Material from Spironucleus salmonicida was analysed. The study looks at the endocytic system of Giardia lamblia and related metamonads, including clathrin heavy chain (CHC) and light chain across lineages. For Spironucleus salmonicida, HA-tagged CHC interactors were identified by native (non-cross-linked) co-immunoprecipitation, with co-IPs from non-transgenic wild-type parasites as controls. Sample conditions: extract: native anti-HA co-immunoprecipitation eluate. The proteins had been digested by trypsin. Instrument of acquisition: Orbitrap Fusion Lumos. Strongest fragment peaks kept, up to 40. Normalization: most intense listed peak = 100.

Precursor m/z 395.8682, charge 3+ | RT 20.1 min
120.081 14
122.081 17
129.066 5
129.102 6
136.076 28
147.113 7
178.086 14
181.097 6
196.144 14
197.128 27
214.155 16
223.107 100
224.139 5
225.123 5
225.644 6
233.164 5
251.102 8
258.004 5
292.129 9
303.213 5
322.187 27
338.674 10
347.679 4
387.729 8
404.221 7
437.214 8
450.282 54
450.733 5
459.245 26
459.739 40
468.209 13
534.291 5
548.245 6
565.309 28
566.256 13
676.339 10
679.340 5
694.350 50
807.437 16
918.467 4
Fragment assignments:
  147.113 y(1) +K
  303.213 y(2) +R
  450.282 y(3) +F
  225.644 y(3)²⁺
  565.309 y(4) +D
  694.350 y(5) +E
  347.679 y(5)²⁺
  807.437 y(6) +I
  404.221 y(6)²⁺
  251.102 b(2) +SY
  129.102 y(1)-H2O
  676.339 y(5)-H2O
  338.674 y(5)-H2O²⁺
  918.467 y(7)-NH3
  459.245 y(7)-H2O²⁺
  459.739 y(7)-NH3²⁺
  223.107 a(2)
  292.129 YQ internal
  548.245 EDFR internal
  120.081 imm F
  136.076 imm Y
Top hit: SYQIEDFRK
Match probability: 99%
Mods: none
Monoisotopic mass: 1184.5826 Da
Mass error: +0.2 ppm
Share of listed intensity explained: 68%
Observed mass: 1184.583 Da